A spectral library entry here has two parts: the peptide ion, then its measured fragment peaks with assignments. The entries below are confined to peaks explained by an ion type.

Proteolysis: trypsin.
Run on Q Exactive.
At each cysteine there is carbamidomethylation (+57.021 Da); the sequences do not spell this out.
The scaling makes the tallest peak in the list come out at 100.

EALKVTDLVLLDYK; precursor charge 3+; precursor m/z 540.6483
102.055 / 4 = a1
129.102 / 100 = y1-H2O
130.086 / 29 = y1-NH3
136.076 / 41 = imm. Y
147.112 / 51 = y1
173.129 / 61 = int(VT-CO)
183.114 / 6 = int(VT-H2O)
185.164 / 16 = int(LV-CO)
199.180 / 17 = int(LL-CO)
201.087 / 6 = b2
201.123 / 25 = int(VT)
213.159 / 8 = int(LV)
227.175 / 8 = int(LL)
229.119 / 4 = int(DL)
242.186 / 11 = int(LK)
292.164 / 5 = y2-H2O
310.176 / 77 = y2
316.151 / 8 = int(VTD)
342.202 / 25 = int(LLD)
425.203 / 20 = y3
523.322 / 12 = b5-H2O
538.288 / 27 = y4
651.370 / 56 = y5
739.392 / 15 = b7-H2O
750.446 / 9 = y6
757.415 / 11 = b7
Confidence in the match: very high, 99%